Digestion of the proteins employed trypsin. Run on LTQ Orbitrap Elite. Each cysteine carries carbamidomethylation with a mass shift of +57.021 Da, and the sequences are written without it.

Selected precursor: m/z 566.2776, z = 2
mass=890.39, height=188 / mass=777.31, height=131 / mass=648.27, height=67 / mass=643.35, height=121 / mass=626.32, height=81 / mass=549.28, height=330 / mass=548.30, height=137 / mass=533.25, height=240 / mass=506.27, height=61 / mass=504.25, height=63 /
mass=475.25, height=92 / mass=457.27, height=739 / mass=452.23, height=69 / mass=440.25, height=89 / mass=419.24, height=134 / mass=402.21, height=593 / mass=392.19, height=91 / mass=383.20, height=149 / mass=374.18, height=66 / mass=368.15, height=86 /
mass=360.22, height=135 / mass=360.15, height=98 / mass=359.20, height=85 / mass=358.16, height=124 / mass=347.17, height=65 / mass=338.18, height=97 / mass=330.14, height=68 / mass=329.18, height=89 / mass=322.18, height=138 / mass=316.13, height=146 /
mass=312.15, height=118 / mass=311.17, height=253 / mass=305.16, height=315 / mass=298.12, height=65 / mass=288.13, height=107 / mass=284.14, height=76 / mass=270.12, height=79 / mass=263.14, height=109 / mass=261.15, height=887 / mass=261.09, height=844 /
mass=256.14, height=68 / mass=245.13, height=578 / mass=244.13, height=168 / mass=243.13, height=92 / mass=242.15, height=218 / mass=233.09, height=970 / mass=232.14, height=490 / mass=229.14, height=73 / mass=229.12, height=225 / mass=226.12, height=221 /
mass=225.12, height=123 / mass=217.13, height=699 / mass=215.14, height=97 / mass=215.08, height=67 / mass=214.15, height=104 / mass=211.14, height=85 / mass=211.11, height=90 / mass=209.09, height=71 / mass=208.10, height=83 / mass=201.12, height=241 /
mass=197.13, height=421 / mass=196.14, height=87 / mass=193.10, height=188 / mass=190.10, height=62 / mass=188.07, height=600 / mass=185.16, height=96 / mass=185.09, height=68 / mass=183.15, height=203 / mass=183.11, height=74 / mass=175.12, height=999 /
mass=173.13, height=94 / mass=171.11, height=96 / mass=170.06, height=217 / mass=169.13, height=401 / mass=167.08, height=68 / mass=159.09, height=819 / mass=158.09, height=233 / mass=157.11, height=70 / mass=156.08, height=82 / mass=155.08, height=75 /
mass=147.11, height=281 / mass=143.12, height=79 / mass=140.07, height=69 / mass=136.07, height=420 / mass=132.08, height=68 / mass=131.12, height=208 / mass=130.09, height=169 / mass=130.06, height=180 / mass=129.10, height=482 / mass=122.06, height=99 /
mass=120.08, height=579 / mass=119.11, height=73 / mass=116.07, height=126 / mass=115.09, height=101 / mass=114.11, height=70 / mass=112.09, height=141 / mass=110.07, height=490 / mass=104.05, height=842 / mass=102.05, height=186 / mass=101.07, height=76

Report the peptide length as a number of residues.
9 amino acid residues.

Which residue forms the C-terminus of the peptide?
Lysine (K)

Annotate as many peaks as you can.
147.11 y1, 261.15 y2, 360.22 y3, 457.27 y4, 643.35 y5, 261.09 b2, 360.15 b3, 129.10 y1-18, 130.09 y1-17, 244.13 y2-17, 440.25 y4-17, 626.32 y5-17, 233.09 a2, 311.17 int(PVN), 358.16 int(EVE), 383.20 int(WPV), 102.05 E immonium, 104.05 M immonium, 159.09 W immonium

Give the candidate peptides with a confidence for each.
MEVEWPVNK [almost certain, 99%]